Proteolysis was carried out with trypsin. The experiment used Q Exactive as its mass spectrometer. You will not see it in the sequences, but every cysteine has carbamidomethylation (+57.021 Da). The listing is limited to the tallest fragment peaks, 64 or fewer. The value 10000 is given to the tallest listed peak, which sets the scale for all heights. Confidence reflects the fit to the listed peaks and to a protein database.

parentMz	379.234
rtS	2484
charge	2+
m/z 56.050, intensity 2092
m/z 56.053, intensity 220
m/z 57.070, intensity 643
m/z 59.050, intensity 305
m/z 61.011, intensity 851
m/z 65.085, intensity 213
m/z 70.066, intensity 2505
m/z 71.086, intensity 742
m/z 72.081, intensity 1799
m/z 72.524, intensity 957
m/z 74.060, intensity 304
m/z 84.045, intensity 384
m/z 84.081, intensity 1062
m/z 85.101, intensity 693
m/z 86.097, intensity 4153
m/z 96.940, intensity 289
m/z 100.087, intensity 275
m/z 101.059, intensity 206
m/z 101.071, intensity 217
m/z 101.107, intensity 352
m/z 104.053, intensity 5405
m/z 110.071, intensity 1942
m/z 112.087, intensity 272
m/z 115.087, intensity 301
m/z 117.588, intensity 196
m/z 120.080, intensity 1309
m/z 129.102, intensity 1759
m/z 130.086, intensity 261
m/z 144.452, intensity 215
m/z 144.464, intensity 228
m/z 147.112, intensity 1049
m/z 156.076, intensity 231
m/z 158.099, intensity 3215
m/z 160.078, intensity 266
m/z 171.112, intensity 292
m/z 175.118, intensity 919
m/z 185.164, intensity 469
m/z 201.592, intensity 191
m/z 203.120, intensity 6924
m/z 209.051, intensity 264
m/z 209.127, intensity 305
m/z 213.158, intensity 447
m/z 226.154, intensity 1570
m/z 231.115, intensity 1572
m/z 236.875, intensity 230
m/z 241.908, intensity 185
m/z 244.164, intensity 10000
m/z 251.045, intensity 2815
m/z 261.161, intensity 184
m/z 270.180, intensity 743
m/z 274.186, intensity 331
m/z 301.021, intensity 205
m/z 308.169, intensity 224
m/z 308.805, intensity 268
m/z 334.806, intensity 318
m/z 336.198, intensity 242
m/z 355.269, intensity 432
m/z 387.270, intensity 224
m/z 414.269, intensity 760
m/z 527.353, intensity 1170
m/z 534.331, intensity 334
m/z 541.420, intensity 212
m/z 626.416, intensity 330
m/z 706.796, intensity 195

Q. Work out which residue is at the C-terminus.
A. Lysine, i.e. K.

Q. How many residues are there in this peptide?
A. 7 residues long.

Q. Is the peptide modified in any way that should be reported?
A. Negative.

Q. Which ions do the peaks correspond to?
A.
y1 +K	147.11
y2 +P	244.16
y4 +GI	414.27
y5 +I	527.35
y6 +V	626.42
b2 +MV	231.12
y1-H2O	129.10
y1-NH3	130.09
y2-H2O	226.15
a2	203.12
int. IG	171.11
int. VI-CO	185.16
int. VI	213.16
int. VIG	270.18
imm. P	70.07
imm. V	72.08
imm. K-NH3	84.08
imm. L/I	86.10
imm. K	101.11
imm. M	104.05

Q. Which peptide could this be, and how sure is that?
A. MVIGIPK, probability 99%

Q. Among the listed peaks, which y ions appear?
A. y1, y2, y4, y5 and y6.

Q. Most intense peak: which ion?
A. m/z: 244.164 | Ion: y2 | Description: the last 2 residues (PK), charge 1+

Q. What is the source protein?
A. Alanine dehydrogenase (ald, A0A0K2G9F4), residues 1 to 7.